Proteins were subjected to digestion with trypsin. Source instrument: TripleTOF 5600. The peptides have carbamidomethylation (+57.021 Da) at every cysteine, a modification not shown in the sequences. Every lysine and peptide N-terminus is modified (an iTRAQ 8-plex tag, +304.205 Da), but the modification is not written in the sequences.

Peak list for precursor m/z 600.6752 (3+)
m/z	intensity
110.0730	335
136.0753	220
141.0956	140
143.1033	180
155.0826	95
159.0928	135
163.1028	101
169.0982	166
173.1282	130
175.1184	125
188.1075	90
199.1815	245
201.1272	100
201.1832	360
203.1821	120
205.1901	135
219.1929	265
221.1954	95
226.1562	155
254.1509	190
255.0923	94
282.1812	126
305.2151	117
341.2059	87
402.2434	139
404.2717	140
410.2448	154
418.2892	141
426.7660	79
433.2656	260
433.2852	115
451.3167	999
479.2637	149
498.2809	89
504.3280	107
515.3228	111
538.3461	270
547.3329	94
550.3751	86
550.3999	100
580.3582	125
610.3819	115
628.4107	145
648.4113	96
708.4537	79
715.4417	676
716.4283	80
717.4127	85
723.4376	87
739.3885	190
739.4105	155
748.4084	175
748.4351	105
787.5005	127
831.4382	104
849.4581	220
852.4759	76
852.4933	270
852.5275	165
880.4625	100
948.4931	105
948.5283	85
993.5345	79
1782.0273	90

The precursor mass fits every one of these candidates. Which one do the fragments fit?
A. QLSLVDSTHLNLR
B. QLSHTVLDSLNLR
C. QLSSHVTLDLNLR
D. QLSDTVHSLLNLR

Option D.

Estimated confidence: 0.99
Peak annotations: 110.0730 -> Imm-H, 175.1184 -> y1+, 402.2434 -> y3+, 433.2656 -> b1+, 515.3228 -> y4+, 628.4107 -> y5+, 715.4417 -> y6+, 748.4084 -> b4+, 831.4382 -> b5-H2O+, 849.4581 -> b5+, 852.4933 -> y7+, 948.5283 -> b6+